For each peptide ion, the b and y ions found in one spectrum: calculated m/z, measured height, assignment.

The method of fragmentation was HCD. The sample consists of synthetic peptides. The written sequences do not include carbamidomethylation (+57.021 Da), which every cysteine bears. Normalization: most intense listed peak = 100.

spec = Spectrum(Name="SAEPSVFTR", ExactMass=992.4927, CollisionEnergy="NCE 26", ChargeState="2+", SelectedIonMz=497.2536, peaks={159.076: (39, "b2"), 175.119: (2, "y1"), 276.167: (5, "y2"), 288.119: (17, "b3"), 305.171: (2, "y5^2+"), 353.698: (59, "y6^2+"), 418.219: (2, "y7^2+"), 423.235: (22, "y3"), 522.303: (5, "y4"), 609.336: (12, "y5"), 706.388: (100, "y6"), 835.431: (11, "y7")})

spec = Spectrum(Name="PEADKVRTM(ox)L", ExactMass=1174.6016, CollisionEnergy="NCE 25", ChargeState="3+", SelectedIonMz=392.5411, peaks={132.102: (22, "y1"), 227.103: (33, "b2"), 271.134: (2, "b5^2+"), 279.137: (3, "y2"), 298.140: (10, "b3"), 318.181: (35, "y5^2+"), 320.669: (8, "b6^2+"), 380.185: (4, "y3"), 382.228: (15, "y6^2+"), 398.719: (10, "b7^2+"), 413.167: (31, "b4"), 439.742: (11, "y7^2+"), 449.243: (10, "b8^2+"), 475.260: (57, "y8^2+"), 522.761: (75, "b9^2+"), 536.286: (35, "y4"), 539.782: (100, "y9^2+"), 541.262: (12, "b5"), 635.354: (25, "y5"), 640.330: (1, "b6"), 763.449: (4, "y6"), 878.476: (3, "y7")})

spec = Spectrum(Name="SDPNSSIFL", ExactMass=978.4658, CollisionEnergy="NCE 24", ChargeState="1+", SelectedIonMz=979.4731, peaks={279.170: (2, "y2"), 414.162: (3, "b4"), 479.286: (1, "y4"), 501.194: (12, "b5"), 566.318: (2, "y5"), 588.226: (16, "b6"), 701.310: (100, "b7"), 777.414: (39, "y7"), 848.378: (56, "b8")})

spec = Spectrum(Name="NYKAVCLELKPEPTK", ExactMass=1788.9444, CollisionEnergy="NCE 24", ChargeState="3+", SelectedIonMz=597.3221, peaks={136.074: (9, "imm. Y"), 147.113: (21, "y1"), 248.160: (4, "y2"), 278.114: (23, "b2"), 345.213: (35, "y3"), 350.205: (6, "y6^2+"), 368.676: (10, "b6^2+"), 406.208: (5, "b3"), 406.747: (21, "y7^2+"), 425.218: (4, "b7^2+"), 471.269: (4, "y8^2+"), 477.246: (9, "b4"), 489.739: (7, "b8^2+"), 527.811: (2, "y9^2+"), 546.281: (1, "b9^2+"), 571.309: (56, "y5"), 576.314: (11, "b5"), 607.826: (14, "y10^2+"), 610.329: (3, "b10^2+"), 657.360: (22, "y11^2+"), 658.855: (1, "b11^2+"), 692.879: (91, "y12^2+"), 699.404: (15, "y6"), 723.376: (29, "b12^2+"), 736.345: (10, "b6"), 756.926: (100, "y13^2+"), 771.903: (2, "b13^2+"), 812.488: (14, "y7"), 822.427: (19, "b14^2+"), 838.458: (8, "y14^2+"), 849.429: (6, "b7"), 941.530: (8, "y8"), 978.471: (15, "b8"), 1054.614: (3, "y9"), 1091.555: (12, "b9")})